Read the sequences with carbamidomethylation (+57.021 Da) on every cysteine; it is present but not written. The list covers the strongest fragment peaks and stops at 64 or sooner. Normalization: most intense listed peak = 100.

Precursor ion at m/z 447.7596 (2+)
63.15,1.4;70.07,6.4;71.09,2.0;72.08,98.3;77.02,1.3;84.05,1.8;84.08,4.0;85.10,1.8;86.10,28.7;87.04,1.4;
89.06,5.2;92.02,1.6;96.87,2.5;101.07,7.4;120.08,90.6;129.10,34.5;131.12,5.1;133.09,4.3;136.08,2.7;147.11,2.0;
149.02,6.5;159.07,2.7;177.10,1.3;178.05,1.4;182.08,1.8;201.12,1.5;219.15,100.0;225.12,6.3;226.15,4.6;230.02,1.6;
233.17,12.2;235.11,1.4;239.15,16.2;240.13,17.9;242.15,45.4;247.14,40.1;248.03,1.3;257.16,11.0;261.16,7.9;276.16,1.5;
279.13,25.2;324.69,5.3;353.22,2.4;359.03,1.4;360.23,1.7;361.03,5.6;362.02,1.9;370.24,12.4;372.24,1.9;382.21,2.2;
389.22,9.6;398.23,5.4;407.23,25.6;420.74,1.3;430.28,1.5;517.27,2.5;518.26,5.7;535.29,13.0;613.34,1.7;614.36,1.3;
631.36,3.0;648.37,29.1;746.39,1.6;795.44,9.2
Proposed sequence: VFLQKPY
Confidence in the match: 99%
Modifications: none
Matched intensity: 80%
Bond coverage: 6 of 6
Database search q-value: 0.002
Source protein: RNA polymerase-associated protein RTF1 (RTF1, P53064)
Precursor neutral mass: 893.505 Da
Stretches of unproven order: none
Ion assignments:
m/z 70.07: imm P
m/z 72.08: imm V
m/z 84.05: imm Q-NH3
m/z 84.08: imm K-NH3
m/z 86.10: imm L/I
m/z 101.07: imm Q
m/z 120.08: imm F
m/z 136.08: imm Y
m/z 182.08: y1
m/z 219.15: a2
m/z 226.15: int(KP)
m/z 233.17: int(FL-CO)
m/z 242.15: int(LQ)
m/z 247.14: b2
m/z 257.16: int(QK)
m/z 261.16: int(FL)
m/z 279.13: y2
m/z 324.69: y5^2+
m/z 360.23: b3
m/z 370.24: int(LQK)
m/z 389.22: y3-H2O
m/z 398.23: y6^2+
m/z 407.23: y3
m/z 517.27: y4-H2O
m/z 518.26: y4-NH3
m/z 535.29: y4
m/z 648.37: y5
m/z 795.44: y6

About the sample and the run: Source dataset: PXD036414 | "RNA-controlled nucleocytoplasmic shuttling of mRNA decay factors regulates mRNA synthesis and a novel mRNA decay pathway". Biological source: Saccharomyces cerevisiae. Experimental condition: treatment: anti-FLAG pull-down (bait Xrn1-FLAG); extract: SDS-PAGE in-gel tryptic digest. Digestion protease: trypsin. Instrument = Q Exactive; fragmentation = HCD.